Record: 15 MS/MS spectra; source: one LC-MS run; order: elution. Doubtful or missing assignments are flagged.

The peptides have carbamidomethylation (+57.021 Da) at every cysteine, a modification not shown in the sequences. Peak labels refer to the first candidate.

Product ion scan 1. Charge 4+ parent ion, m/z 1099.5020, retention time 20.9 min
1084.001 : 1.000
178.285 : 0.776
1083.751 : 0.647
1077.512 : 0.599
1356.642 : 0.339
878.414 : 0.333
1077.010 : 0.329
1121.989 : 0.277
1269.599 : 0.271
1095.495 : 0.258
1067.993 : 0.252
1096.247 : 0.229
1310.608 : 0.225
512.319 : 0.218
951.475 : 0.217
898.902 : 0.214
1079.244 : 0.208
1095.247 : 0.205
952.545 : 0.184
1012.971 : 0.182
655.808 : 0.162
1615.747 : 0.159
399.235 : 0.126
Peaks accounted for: y8 (878.414), y20++ (1121.989), b3 (399.235), b4 (512.319), b8 (952.545), b11 (1356.642), b13 (1615.747), b18++ (1012.971), b19++ (1077.010), y9-CH4SO (951.475), precursor-NH3++++ (1095.247), b19++ iso1 (1077.512), precursor-NH3++++ iso1 (1095.495)
Proposed sequence: EIRIPTLEECDVCHGSGAKPGTQPQTCPTCHGSGQVQM[Oxidation]R
Confidence in the match: uncertain
Neutral mass: 4393.979 Da

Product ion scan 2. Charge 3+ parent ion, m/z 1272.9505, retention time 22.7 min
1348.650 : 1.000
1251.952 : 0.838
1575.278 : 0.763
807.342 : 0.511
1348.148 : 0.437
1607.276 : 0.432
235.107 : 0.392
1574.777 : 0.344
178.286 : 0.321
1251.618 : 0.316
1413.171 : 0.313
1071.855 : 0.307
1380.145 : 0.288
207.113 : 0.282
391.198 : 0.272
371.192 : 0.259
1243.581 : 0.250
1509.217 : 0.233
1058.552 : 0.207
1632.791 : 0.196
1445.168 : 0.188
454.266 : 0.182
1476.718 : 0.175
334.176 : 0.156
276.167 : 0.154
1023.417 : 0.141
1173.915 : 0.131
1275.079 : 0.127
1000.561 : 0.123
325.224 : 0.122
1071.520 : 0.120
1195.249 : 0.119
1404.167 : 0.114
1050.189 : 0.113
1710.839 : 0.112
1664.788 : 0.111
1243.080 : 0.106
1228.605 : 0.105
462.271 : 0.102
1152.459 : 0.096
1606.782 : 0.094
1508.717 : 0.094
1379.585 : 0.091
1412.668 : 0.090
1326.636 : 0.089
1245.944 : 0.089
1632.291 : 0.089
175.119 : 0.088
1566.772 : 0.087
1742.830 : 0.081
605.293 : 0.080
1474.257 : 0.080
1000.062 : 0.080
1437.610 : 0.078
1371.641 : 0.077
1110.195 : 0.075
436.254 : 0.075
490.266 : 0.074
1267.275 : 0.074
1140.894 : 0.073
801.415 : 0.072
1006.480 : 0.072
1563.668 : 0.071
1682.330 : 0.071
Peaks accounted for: y1 (175.119), y2 (276.167), y6 (807.342), y8 (1023.417), y9 (1152.459), y12 (1379.585), y22++ (1275.079), y24++ (1380.145), y26++ (1508.717), y28++ (1606.782), b2 (235.107), b3 (334.176), b4 (391.198), b5 (490.266), b6 (605.293), b8 (801.415), b10 (1058.552), y14-CH4SO (1563.668), y22-CH4SO++ (1243.080), y24-CH4SO++ (1348.148), y24-NH3++ (1371.641), y26-CH4SO++ (1476.718), y28-CH4SO++ (1574.777), a2 (207.113), a5 (462.271), precursor-CH4SO+++ (1251.618), precursor-NH3+++ (1267.275), int. PVK (325.224), int. VGVD (371.192), int. PVKE (454.266), y22-CH4SO++ iso1 (1243.581), precursor-CH4SO+++ iso1 (1251.952), y24-CH4SO++ iso1 (1348.650), y26++ iso1 (1509.217), y28-CH4SO++ iso1 (1575.278)
Proposed sequence: AYVGVDPVKEPIPVRPTAHYTM[Oxidation]GGIETDQNCETR
Confidence in the match: probable
Explained intensity: 69%
Neutral mass: 3815.830 Da

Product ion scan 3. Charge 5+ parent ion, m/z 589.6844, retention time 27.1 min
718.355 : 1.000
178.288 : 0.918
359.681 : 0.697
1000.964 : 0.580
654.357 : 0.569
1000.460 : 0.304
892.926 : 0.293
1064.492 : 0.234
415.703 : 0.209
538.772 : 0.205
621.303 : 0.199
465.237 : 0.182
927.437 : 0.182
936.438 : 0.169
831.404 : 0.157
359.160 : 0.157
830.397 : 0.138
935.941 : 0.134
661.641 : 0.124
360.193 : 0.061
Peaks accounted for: y5 (621.303), y6 (718.355), y6++ (359.681), b5++ (359.160), b6 (830.397), b6++ (415.703), b7++ (465.237), b8++ (538.772), b15++ (935.941), b16++ (1000.460), b17++ (1064.492), y6-CH4SO (654.357), b15++ iso1 (936.438), b16++ iso1 (1000.964)
Proposed sequence: MRHYEIVFMVHPDQSEQVPGM[Oxidation]IER
Confidence in the match: probable
Explained intensity: 73%
Neutral mass: 2943.386 Da

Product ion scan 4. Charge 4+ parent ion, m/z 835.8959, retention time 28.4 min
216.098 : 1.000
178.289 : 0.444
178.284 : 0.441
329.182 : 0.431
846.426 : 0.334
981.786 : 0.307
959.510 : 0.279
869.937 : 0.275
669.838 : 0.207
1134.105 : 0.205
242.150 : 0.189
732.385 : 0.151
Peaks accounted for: y6 (732.385), y7 (846.426), y8 (959.510), y12++ (669.838), y16++ (869.937), b2 (216.098), b3 (329.182), int. LAG (242.150)
Proposed sequence: TNLAGLM[Oxidation]DGYFHHEASIEGGQHLNVNVMNR
Confidence in the match: uncertain
Neutral mass: 3339.554 Da

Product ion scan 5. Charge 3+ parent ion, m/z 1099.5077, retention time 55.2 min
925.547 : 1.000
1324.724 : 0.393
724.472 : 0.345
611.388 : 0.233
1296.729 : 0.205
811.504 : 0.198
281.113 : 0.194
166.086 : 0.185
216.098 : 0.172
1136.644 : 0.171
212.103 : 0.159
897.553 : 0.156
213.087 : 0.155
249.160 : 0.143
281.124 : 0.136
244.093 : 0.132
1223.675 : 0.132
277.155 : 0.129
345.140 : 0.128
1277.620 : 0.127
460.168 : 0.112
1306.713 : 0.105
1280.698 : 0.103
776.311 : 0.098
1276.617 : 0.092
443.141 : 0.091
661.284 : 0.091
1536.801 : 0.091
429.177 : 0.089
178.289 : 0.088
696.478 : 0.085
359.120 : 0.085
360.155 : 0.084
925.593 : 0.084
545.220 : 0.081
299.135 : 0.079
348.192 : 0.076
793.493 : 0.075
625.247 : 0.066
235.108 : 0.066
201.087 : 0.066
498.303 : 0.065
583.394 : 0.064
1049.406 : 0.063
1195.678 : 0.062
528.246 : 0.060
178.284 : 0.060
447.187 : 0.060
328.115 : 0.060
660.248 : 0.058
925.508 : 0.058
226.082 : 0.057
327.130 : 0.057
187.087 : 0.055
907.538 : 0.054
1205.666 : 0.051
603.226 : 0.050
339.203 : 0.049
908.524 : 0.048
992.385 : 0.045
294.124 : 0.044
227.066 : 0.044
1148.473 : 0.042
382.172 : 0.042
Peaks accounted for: y1 (166.086), y2 (281.113), y5 (625.247), b4 (498.303), b5 (611.388), b6 (724.472), b7 (811.504), b8 (925.547), b10 (1136.644), b11 (1223.675), b12 (1324.724), b14 (1536.801), b7-H2O (793.493), b8-H2O (907.538), b8-NH3 (908.524), b11-H2O (1205.666), b12-H2O (1306.713), a5 (583.394), a6 (696.478), a8 (897.553), a11 (1195.678), a12 (1296.729), int. AE (201.087), int. NP (212.103), int. PD (213.087), int. TN (216.098), int. NE-H2O (226.082), int. FS (235.108), int. NE (244.093), int. SNP-H2O (281.124), int. SNP (299.135), int. ETN-H2O (327.130), int. ETN (345.140), int. NED (359.120), int. PDF (360.155), int. PDFS (447.187), int. TNED (460.168), int. PDFSVD (661.284)
Proposed sequence: VRELLLSNPNSTPDFSVDDSEGVAETNEDF
Confidence in the match: probable
Explained intensity: 74%
Neutral mass: 3295.501 Da

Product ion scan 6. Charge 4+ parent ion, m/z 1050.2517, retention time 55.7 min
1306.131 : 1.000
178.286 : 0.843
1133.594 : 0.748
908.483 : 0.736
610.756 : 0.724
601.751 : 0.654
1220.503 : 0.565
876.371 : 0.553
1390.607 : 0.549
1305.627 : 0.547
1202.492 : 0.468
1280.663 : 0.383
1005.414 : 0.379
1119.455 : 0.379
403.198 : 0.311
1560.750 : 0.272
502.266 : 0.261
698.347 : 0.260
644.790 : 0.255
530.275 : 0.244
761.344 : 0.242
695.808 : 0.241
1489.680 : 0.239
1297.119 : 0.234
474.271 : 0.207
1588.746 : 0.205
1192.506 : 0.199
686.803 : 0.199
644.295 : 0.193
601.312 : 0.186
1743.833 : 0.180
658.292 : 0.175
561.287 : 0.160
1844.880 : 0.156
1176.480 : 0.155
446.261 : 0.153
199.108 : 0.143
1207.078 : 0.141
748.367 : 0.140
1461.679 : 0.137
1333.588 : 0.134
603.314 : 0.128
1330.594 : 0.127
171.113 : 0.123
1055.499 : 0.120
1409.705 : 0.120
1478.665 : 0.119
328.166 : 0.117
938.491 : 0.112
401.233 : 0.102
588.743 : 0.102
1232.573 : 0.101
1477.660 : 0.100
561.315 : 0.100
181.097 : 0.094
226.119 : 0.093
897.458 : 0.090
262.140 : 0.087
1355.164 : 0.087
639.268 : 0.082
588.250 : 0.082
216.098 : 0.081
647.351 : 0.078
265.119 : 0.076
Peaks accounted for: y2 (262.140), y4 (446.261), y5 (561.287), y6 (698.347), y8 (908.483), y10 (1133.594), y11 (1280.663), y12 (1409.705), y15 (1743.833), y16 (1844.880), y23++ (1305.627), y24++ (1355.164), b3 (401.233), b4 (530.275), b5 (601.312), b6 (761.344), b7 (876.371), b8 (1005.414), b9 (1119.455), b10 (1220.503), b10++ (610.756), b11 (1333.588), b12 (1390.607), b12++ (695.808), b13 (1489.680), b14 (1588.746), y23-NH3++ (1297.119), b10-H2O (1202.492), b10-H2O++ (601.751), b11-H2O++ (658.292), b12-H2O++ (686.803), a10 (1192.506), a13 (1461.679), a14 (1560.750), int. IG (171.113), int. PT-H2O (181.097), int. PT (199.108), int. NT (216.098), int. PQ (226.119), int. TY (265.119), int. PTFG (403.198), int. PTFGV (502.266), int. PTFGVT (603.314), int. PLHDAL (647.351), y23++ iso1 (1306.131)
Proposed sequence: RMIEACDENTIGVVPTFGVTYTGNYEFPQPLHDALDK
Confidence in the match: secure
Explained intensity: 80%
Neutral mass: 4196.978 Da

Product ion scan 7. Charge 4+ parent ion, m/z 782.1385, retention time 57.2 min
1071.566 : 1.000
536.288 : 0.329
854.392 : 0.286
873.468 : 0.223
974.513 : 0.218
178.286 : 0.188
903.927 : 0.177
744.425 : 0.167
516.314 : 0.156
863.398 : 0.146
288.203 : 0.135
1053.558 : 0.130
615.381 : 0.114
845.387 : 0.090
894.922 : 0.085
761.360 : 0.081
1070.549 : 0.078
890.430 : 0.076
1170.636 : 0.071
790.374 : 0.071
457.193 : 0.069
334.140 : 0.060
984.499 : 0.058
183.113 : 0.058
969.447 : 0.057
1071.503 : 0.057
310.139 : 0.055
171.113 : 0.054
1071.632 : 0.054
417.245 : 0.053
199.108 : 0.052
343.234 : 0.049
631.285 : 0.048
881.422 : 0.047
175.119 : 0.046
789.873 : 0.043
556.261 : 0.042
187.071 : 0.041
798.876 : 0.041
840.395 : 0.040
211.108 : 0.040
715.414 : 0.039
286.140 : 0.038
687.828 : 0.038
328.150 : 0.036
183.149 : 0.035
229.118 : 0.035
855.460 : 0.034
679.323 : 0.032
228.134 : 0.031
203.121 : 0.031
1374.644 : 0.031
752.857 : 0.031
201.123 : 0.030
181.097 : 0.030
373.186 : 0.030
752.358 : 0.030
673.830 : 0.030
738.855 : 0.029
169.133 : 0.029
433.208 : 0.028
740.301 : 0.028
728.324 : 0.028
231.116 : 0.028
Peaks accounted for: y1 (175.119), y2 (288.203), y3 (417.245), y4 (516.314), y5 (615.381), y6 (744.425), y7 (873.468), y8 (974.513), y9 (1071.566), y9++ (536.288), y10 (1170.636), y9-H2O (1053.558), b16-H2O++ (969.447), int. PT-CO (171.113), int. PT-H2O (181.097), int. GE (187.071), int. PT (199.108), int. DL-CO (201.123), int. DL (229.118), int. GEV (286.140), int. PTE-H2O (310.139), int. PTE (328.150), int. FGE (334.140), int. DLFG (433.208), int. PTEE (457.193), int. PTEEV (556.261)
Proposed sequence: EHIKLHNM[Oxidation]EDLFGEVM[Oxidation]VPTEEVVEIR
Confidence in the match: outside chance
Other contenders: EH[Oxidation]IKLHNM[Oxidation]EDLFGEVMVPTEEVVEIR (outside chance); EHIKLH[Oxidation]NM[Oxidation]EDLFGEVMVPTEEVVEIR (outside chance)
Too few site-determining ions to place the modification firmly.
Neutral mass: 3124.525 Da

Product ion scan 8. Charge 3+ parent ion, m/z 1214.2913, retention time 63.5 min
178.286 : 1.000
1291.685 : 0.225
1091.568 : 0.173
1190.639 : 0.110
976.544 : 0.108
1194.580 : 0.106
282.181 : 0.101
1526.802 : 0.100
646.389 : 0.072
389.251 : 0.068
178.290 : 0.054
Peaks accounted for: y3 (389.251), y6 (646.389), y9 (976.544), y10 (1091.568), y11 (1190.639), y12 (1291.685), b3-H2O (282.181)
Proposed sequence: VSLITSDGIKFPQDGTLEFSDVTVDQTTGSITLR
Confidence in the match: uncertain
Neutral mass: 3639.852 Da

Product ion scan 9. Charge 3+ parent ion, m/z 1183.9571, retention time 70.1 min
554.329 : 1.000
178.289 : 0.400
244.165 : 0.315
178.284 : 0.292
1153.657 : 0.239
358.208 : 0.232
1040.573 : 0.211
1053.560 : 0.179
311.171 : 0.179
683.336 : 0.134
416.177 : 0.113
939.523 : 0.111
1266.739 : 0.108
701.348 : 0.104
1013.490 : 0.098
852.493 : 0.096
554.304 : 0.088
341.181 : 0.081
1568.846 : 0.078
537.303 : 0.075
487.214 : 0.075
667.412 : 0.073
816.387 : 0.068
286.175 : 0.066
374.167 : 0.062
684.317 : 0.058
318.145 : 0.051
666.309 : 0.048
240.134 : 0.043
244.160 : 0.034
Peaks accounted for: y2 (244.165), y3 (358.208), y5 (554.329), y6 (667.412), y8 (852.493), y9 (939.523), y10 (1040.573), y11 (1153.657), y12 (1266.739), y15 (1568.846), b3 (286.175), b7 (701.348), b11 (1053.560), y3-NH3 (341.181), y5-NH3 (537.303), b7-H2O (683.336), b7-NH3 (684.317), int. APA (240.134), int. PVN (311.171), int. GPY (318.145), int. TSGQ (374.167), int. ATEN (416.177)
Proposed sequence: TIATENAPAAIGPYVQGVDLGNMIITSGQIPVNPK
Confidence in the match: probable
Explained intensity: 77%
Neutral mass: 3548.849 Da

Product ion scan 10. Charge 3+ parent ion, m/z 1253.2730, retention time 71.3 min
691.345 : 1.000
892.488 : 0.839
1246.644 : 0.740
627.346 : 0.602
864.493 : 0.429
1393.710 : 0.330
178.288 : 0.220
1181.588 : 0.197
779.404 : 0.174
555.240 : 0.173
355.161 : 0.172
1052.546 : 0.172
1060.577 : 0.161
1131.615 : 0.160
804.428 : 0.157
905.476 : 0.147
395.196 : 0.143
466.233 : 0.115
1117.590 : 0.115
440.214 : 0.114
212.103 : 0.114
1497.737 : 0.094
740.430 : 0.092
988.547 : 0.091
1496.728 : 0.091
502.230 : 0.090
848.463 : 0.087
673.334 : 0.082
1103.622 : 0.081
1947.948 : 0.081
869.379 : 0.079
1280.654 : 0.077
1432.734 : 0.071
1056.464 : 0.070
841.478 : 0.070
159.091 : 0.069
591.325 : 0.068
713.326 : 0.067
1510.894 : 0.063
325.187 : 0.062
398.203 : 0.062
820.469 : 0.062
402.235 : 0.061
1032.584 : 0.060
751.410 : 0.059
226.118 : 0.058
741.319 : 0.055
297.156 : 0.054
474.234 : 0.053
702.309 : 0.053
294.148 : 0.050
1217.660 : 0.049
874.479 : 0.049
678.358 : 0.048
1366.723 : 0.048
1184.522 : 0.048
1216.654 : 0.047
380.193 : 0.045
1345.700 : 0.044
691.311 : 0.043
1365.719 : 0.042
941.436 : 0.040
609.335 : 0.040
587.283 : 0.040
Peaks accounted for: y2 (294.148), y3 (395.196), y4 (466.233), y6 (691.345), y7 (804.428), y8 (905.476), y9 (1052.546), y10 (1181.588), y11 (1280.654), y13 (1496.728), b5 (591.325), b6 (678.358), b7 (779.404), b8 (892.488), b10 (1060.577), b11 (1131.615), b12 (1246.644), b13 (1393.710), b18 (1947.948), y4-CH4SO (402.235), y6-CH4SO (627.346), y6-H2O (673.334), y7-CH4SO (740.430), y8-CH4SO (841.478), y9-CH4SO (988.547), y10-CH4SO (1117.590), y11-CH4SO (1216.654), y12-CH4SO (1345.700), y13-CH4SO (1432.734), b8-H2O (874.479), a7 (751.410), a8 (864.493), a10 (1032.584), a11 (1103.622), a13 (1365.719), int. PN (212.103), int. PQ (226.118), int. PQA (297.156), int. PNL (325.187), int. PAAD (355.161), int. PQAT (398.203), int. PNLD (440.214), int. PAADF (502.230), int. PNLDD (555.240), int. PNLDDW (741.319), imm(W) (159.091), y11-CH4SO iso1 (1217.660), a13 iso1 (1366.723), y13 iso1 (1497.737)
Proposed sequence: SRFSLSTLPAADFPNLDDWQSEVEFTLPQATM[Oxidation]K
Confidence in the match: secure
Explained intensity: 89%
Neutral mass: 3756.797 Da

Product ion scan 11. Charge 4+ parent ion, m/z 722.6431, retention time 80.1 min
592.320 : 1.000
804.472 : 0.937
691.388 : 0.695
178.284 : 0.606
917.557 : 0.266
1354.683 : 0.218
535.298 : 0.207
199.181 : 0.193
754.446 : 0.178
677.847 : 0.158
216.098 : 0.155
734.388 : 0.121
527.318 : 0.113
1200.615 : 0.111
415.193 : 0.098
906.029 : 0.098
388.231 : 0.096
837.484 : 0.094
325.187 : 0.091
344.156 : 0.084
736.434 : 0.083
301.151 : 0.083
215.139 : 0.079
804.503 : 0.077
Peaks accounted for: y3 (388.231), y4 (535.298), y5 (592.320), y6 (691.388), y7 (804.472), y8 (917.557), b6 (527.318), b9 (754.446), b13 (1200.615), b9-H2O (736.434), b10-H2O (837.484), b15-H2O (1354.683), a2 (199.181), int. IT (215.139), int. GSGV (301.151), int. AASN (344.156)
Proposed sequence: IIGSGVGGITETDATLAAASNAILVGFNVR
Confidence in the match: probable
Explained intensity: 76%
Neutral mass: 2886.543 Da

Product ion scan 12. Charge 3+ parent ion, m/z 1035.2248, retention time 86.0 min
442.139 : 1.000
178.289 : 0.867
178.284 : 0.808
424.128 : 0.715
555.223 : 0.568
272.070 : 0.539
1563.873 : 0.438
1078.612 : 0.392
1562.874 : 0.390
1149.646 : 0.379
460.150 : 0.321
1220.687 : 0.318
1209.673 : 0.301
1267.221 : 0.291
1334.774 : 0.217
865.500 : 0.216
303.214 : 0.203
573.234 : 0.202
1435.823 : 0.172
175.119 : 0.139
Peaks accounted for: y1 (175.119), y2 (303.214), y7 (865.500), y10 (1078.612), y11 (1149.646), y12 (1220.687), y16 (1562.874), y24++ (1209.673), b2 (272.070), b4 (460.150), b5 (573.234), b4-H2O (442.139), b5-H2O (555.223), y16 iso1 (1563.873)
Proposed sequence: [Gln->pyro-Glu]-QCSTLLNTIELATLGATLAAGGVNPLTHKR
Confidence in the match: probable
Explained intensity: 64%
Neutral mass: 3102.653 Da

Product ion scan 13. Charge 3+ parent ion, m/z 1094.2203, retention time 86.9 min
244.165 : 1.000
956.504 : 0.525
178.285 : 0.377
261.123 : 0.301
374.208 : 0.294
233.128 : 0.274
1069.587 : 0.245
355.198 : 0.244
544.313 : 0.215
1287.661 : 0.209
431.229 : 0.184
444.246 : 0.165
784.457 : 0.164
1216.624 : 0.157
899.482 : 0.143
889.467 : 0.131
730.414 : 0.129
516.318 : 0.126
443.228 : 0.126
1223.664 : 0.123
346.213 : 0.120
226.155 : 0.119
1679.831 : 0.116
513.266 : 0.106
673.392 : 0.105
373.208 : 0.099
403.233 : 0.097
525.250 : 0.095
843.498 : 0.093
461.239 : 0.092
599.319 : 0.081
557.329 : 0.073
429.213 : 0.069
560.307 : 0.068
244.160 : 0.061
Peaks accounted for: y2 (244.165), y3 (373.208), y4 (444.246), y5 (557.329), y7 (784.457), y8 (899.482), y9 (956.504), y10 (1069.587), y11 (1216.624), y12 (1287.661), y16 (1679.831), b4 (431.229), b5 (544.313), b7 (730.414), b8 (843.498), y2-H2O (226.155), y3-H2O (355.198), y12-CH4SO (1223.664), a4 (403.233), a5 (516.318), int. PY-CO (233.128), int. PY (261.123), int. LPY (374.208), int. PYIS (461.239), int. PYISV (560.307), int. PYISVL (673.392)
Proposed sequence: GLPYISVLTDPTMGGVSASFAM[Oxidation]LGDLNIAEPK
Confidence in the match: probable
Explained intensity: 82%
Neutral mass: 3279.639 Da

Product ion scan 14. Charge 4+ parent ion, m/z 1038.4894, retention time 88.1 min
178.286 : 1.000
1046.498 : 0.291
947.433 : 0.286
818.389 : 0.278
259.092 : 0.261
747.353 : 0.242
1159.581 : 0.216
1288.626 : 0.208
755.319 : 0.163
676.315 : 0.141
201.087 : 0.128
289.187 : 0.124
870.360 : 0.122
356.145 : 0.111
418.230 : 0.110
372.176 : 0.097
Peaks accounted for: y3 (289.187), y4 (418.230), y6 (676.315), y7 (747.353), y8 (818.389), y9 (947.433), y10 (1046.498), y11 (1159.581), y12 (1288.626), b2 (259.092), b3 (372.176), int. AE (201.087), int. PEE (356.145)
Proposed sequence: EELPLPEDVNAEAVSPEEWQAEAETVEIVEAAEEEAAK
Confidence in the match: probable
Explained intensity: 66%
Neutral mass: 4149.928 Da

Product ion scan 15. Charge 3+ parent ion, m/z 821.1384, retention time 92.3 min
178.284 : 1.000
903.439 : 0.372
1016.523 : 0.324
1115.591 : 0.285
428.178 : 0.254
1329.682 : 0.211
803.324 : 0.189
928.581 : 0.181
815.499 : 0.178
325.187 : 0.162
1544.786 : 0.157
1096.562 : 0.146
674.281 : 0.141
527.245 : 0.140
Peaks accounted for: y7 (815.499), y8 (928.581), b11 (1096.562)
Proposed sequence: LEQQALAGGDLPVQILSDVILLR
Confidence in the match: uncertain
Neutral mass: 2460.393 Da

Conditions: The origin of the sample is Escherichia coli. The study develops and validates false-discovery-rate estimation for protein-protein interactions identified by crosslinking mass spectrometry in E. coli. In this dataset, complexes affinity-purified from E. coli K12 strains with endogenously SPA-tagged RpoB, NusG or YacL were crosslinked with the photoactivatable crosslinker sulfo-SDA. Crosslinked peptides were separated by size exclusion and acquired per fraction in duplicate injections to map the binding site of YacL on RNA polymerase. Sample details: run type: fraction series; strain: K12; material: affinity pull-down eluate from cell lysate; genotype: SPA-tagged nusG; treatment: anti-FLAG pull-down, bait NusG; extract: sulfo-SDA crosslinked tryptic peptides, peptide size exclusion fraction; fraction: SEC fraction 06. The digest was prepared with trypsin. Analysis was carried out on Orbitrap Fusion Lumos.